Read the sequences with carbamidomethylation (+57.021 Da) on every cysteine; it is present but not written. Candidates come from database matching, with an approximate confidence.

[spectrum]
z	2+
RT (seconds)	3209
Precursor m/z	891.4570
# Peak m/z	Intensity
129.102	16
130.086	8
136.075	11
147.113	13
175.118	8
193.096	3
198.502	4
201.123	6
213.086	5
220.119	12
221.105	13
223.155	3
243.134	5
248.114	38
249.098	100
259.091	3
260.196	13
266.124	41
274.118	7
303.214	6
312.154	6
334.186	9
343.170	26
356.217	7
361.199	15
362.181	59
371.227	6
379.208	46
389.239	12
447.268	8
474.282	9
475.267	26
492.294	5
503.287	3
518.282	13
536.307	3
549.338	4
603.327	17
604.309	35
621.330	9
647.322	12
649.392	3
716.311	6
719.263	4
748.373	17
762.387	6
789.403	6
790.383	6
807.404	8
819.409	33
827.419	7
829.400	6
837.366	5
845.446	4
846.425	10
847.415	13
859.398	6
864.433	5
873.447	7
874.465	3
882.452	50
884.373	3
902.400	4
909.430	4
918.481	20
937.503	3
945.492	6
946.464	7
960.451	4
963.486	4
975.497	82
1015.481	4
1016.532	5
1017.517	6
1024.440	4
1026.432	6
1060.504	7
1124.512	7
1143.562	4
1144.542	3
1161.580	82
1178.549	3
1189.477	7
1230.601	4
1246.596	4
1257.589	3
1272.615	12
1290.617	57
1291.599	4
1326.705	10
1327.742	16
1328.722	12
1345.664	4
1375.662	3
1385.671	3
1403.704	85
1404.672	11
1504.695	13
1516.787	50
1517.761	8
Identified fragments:
mz,ion
129.102,y1-H2O
130.086,y1-NH3
147.113,y1
243.134,internal LE
248.114,b2-H2O
249.098,b2-NH3
259.091,internal EE
260.196,y2
266.124,b2
356.217,internal ILE
361.199,b3-H2O
362.181,b3-NH3
371.227,y3-H2O
379.208,b3
389.239,y3
474.282,b4-H2O
475.267,b4-NH3
492.294,b4
518.282,y4
603.327,b5-H2O
604.309,b5-NH3
621.330,b5
647.322,y5
748.373,y6
789.403,b6-H2O
790.383,b6-NH3
807.404,b6
819.409,y7
827.419,y14^2
846.425,b7-H2O
847.415,b7-NH3
864.433,b7
882.452,precursor-H2O^2
918.481,y8
945.492,b8-H2O
946.464,b8-NH3
975.497,y9
1016.532,b9-H2O
1017.517,b9-NH3
1143.562,y10-H2O
1144.542,y10-NH3
1161.580,y10
1272.615,y11-H2O
1290.617,y11
1375.662,b12-H2O
1403.704,y12
1504.695,b13-H2O
1516.787,y13
Ranked matches:
1. QHILEWGVATEEELK (near certain)
PTMs: none
Chemical formula: C80H124N20O26
Theoretical neutral mass: 1780.8996 Da
Mass error: -0.1 ppm
Matched intensity: 77%
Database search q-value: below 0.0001
Protein match: Pyruvate dehydrogenase E1 component subunit alpha, mitochondrial (SMACR_05316, A0A8S8ZWJ1)
Protein positions: 348-362
Protein's organism: Sordaria macrospora
Neutral mass: 1780.899 Da
Order taken from the database: none

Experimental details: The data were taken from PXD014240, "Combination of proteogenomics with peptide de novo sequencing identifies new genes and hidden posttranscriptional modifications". In terms of species, the sample is from Sordaria macrospora. Conditions of this sample: strain: R19027 (wild type); genotype: wild type; genome: PRJNA391581; material: mycelium; time: 7 days; medium: BMM liquid medium; method: trypsin digestion, pH 8. Protein digestion was performed with trypsin.